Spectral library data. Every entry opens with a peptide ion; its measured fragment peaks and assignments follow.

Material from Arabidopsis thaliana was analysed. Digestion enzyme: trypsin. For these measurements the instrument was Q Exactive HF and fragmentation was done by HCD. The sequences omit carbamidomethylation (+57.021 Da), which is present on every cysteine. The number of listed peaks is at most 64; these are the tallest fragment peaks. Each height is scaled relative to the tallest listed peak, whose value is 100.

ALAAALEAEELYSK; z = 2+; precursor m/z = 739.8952
110.072 7
120.081 23
129.102 18 y1-H2O
130.086 7 y1-NH3
136.075 19 imm Y
143.082 11 internal-AA
147.113 11 y1
157.134 67 a2
169.097 8
175.119 6
185.128 93 b2
199.180 14
200.103 7
208.914 20
211.144 16
214.118 28 internal-AAA
233.127 3
234.145 22 y2
243.132 6 internal-LE
256.166 100 b3
258.160 10
271.140 3
278.113 17
282.180 13
284.124 13
284.161 8
285.156 27
299.208 22 a4
302.103 7
314.174 3
327.203 58 b4
353.220 13
355.197 9
370.246 22 a5
385.207 4 internal-AALE
395.265 8
397.208 34 y3
398.241 47 b5
440.288 10
446.277 6
456.247 4
466.303 8
483.333 8 a6
510.293 15 y4
511.324 10 b6
527.280 10
561.302 10
572.254 7
639.336 15 y5
640.362 8 b7
768.376 20 y6
839.414 47 y7
846.398 3
945.465 4
950.445 10 y8-H2O
968.456 75 y8
996.476 3
996.991 3
1081.540 62 y9
1152.579 55 y10
1192.610 8
1223.611 34 y11
1240.663 3
1294.651 32 y12
Match probability: 90%

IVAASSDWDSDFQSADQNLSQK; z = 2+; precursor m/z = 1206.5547
129.103 13 y1-H2O
130.086 5 y1-NH3
147.113 16 y1
185.165 55 a2
213.160 61 b2
230.115 14 internal-AAS
242.150 12 internal-VAA
256.165 8
257.161 7 y2-H2O
258.145 13 y2-NH3
275.172 16 y2
284.196 82 b3
290.099 7 internal-SSD
301.944 12
311.172 6
327.239 13 a4
343.198 6
353.220 5
355.234 33 b4
361.137 7 internal-ASSD
362.203 100 y3
371.232 4
397.246 5
414.164 7
414.275 4
424.257 15 b5-H2O
432.174 20
442.266 15 b5
475.287 29 y4
504.178 5
511.290 7 b6-H2O
589.329 38 y5
591.204 5
618.259 4
626.312 13 b7-H2O
644.326 28 b7
662.243 6
700.360 14 y6-NH3
701.353 5
717.392 33 y6
733.275 15
830.403 16 b8
832.416 50 y7
864.304 5
903.453 35 y8
945.429 15 b9
972.485 5
990.486 90 y9
1032.450 5
1101.512 18 y10-NH3
1118.543 26 y10
1147.491 12 b11
1265.605 33 y11
1294.562 5 b12
1380.634 19 y12
1422.627 6 b13
1467.673 39 y13
1546.685 4
1582.696 39 y14
1768.763 19 y15
1883.785 7 y16
1884.826 7
1970.840 6 y17
2057.858 6 y18
Match probability: 99%

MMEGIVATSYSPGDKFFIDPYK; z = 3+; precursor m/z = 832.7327
104.053 27 imm M
129.103 5 y1-H2O
136.076 5 imm Y
142.069 13
147.113 10 y1
171.112 7 internal-GI
187.072 6 internal-EG
187.090 65
190.072 10
233.128 5 internal-PY-CO
235.093 90 a2
242.114 5 internal-SPG
254.149 6 internal-VAT-H2O
261.090 14 internal-ME
261.123 7 internal-PY
263.088 54 b2
270.182 6 internal-GIV
272.160 9 internal-VAT
300.155 19 internal-EGI
302.103 7
310.175 8 y2
318.111 19 internal-MEG
331.151 6
338.171 5
381.214 4
392.130 18 b3
398.206 6 internal-PGDK
399.222 5 internal-EGIV
403.200 12
407.229 100 y3
413.185 4
431.195 14 internal-MEGI
449.152 23 b4
469.213 5
486.239 8
522.256 18 y4
534.242 23 a5
562.235 13 b5
635.338 5 y5
663.839 14 y11 2+
707.356 8 y12 2+
782.406 6 y6
788.888 5 y13 2+
805.424 6
882.928 21 y15 2+
918.448 32 y16 2+
920.452 12
967.981 44 y17 2+
1007.477 7
1024.520 5 y18 2+
1053.033 18 y19 2+
1057.574 6 y8
1117.560 17 y20 2+
1183.574 6
1229.612 4 y10
1326.676 28 y11
1358.617 5
1413.704 18 y12
1429.657 5
1528.742 10
1576.776 4 y13
1577.768 5 y13 isotope
1663.791 5 y14
1764.839 6 y15
Match probability: 99%

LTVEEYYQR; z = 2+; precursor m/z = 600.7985
110.071 24
112.087 7 imm R-NH3
119.049 7
120.081 15
129.103 47
129.112 6 imm R
136.076 80 imm Y
141.546 8
142.122 11
152.106 8
158.092 12 y1-NH3
173.129 25 internal-TV-CO
175.119 84 y1
187.144 55 a2
197.128 25 b2-H2O
201.124 32 internal-TV
206.092 7
208.969 62
208.993 15
215.139 38 b2
229.119 28 internal-VE
229.344 6
235.144 33
262.152 7
263.140 12
278.153 13
296.196 31 b3-H2O
302.071 23
302.112 13
321.156 100
331.199 8
364.945 9
466.240 14 y3
493.736 9 y7 2+
500.786 11
583.287 39
629.305 38 y4
660.831 9
692.304 9
758.349 66 y5
863.798 7
887.389 94 y6
986.458 94 y7
1087.506 27 y8
Match probability: 99%

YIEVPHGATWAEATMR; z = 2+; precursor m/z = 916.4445
101.833 3
120.081 2
133.060 2
136.076 12 imm Y
147.508 3
147.619 2
175.118 8 y1
201.123 7 internal-EV-CO
207.124 3 internal-PH-CO
213.088 3
229.119 2 internal-EV
235.120 14 internal-PH
244.092 9
245.075 2
249.160 41 a2
277.155 48 b2
302.068 6
302.110 8
346.129 2
363.177 2 internal-PHGA
406.197 93 b3
457.156 4
476.176 2
477.271 11 a4
478.247 4 y4
505.264 15 b4
604.821 3
605.316 4
615.789 18 y11 2+
620.782 30
655.308 16 y12-H2O 2+
664.314 54 y12 2+
665.309 4
669.338 3
678.317 4 y6
713.848 7 y13 2+
727.877 7
739.379 3 b6
754.682 2
769.359 4 y14-H2O 2+
827.437 3
864.408 3 y7
867.427 2 b8
884.430 2
889.414 2
896.483 2
897.480 2
899.450 4
907.929 2 precursor-NH3 2+
965.450 8 y8
968.513 3
1036.495 3 y9
1093.509 23 y10
1112.572 2
1208.620 10
1209.621 29
1230.567 8 y11
1327.621 100 y12
1327.891 2
1327.992 3
1426.683 2 y13
1472.748 2
1493.736 2
1555.738 3 y14
Match probability: 99%

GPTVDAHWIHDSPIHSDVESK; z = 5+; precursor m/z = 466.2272
101.071 3
102.055 6 imm E
110.072 100 imm H
120.081 7
127.087 70 a2
128.107 3
129.102 30 y1-H2O
130.087 13 y1-NH3
136.075 6
147.113 13 y1
155.081 26 b2
155.118 9
159.092 7 imm W
171.113 7 internal-PT-CO
173.129 90 internal-TV-CO
173.146 3
175.118 5
183.113 9 internal-TV-H2O
183.149 7
199.108 6 internal-PT
201.123 17 internal-TV
209.103 9 internal-AH
209.697 7
209.725 6
215.103 3 internal-VD
216.134 8 y2-H2O
234.145 58 y2
253.093 6 internal-HD
256.129 6 b3
272.176 6
273.134 26
301.129 36
301.971 5
324.130 15 internal-DAH
340.125 3 internal-HDS
345.176 7 y3-H2O
363.188 6 y3
392.189 5 y7-H2O 2+
395.187 3
401.190 17 y7 2+
413.203 6 internal-PTVD
424.196 3
462.256 13 y4
497.257 3 y9-H2O 2+
506.262 13 y9 2+
510.206 6 internal-DAHW
542.255 3
549.776 10 y10 2+
550.269 9
577.278 6 y5
596.624 3
607.287 7 y11 2+
623.288 5
631.393 48
658.309 21 y17 3+
664.315 30 y6
675.815 8 y12 2+
732.361 3 y13 2+
783.363 3 y7-H2O
794.456 7
801.373 15 y7
962.405 3
1011.506 3 y9
1172.577 3
Match probability: 99%